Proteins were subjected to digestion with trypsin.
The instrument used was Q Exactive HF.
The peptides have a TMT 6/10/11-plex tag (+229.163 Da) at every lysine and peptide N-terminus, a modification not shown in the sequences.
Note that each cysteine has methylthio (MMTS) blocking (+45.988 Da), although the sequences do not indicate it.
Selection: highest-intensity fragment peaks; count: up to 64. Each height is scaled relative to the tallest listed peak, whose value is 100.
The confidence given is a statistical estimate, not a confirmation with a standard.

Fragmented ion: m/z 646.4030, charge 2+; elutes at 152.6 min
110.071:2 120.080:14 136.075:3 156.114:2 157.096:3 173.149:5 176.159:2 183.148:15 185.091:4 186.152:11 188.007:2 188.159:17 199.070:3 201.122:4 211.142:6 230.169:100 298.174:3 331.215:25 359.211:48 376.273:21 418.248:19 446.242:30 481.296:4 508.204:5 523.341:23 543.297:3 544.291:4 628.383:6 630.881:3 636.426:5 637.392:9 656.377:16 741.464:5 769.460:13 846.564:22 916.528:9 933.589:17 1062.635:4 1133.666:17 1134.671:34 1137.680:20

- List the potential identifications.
  ESPLLFK - firm

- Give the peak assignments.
  y1: 376.27
y2: 523.34
y3: 636.43
y5: 846.56
y6: 933.59
b1: 359.21
b2: 446.24
b3: 543.30
b4: 656.38
b5: 769.46
b6: 916.53
a1: 331.22
a2: 418.25
a4: 628.38
a5: 741.46
precursor-H2O++: 637.39
int SP-CO: 157.10
int PL-CO: 183.15
int SP: 185.09
int PL: 211.14
int SPL: 298.17
immonium F: 120.08
intact tag: 230.17

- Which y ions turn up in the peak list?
  y1, y2, y3, y5 and y6.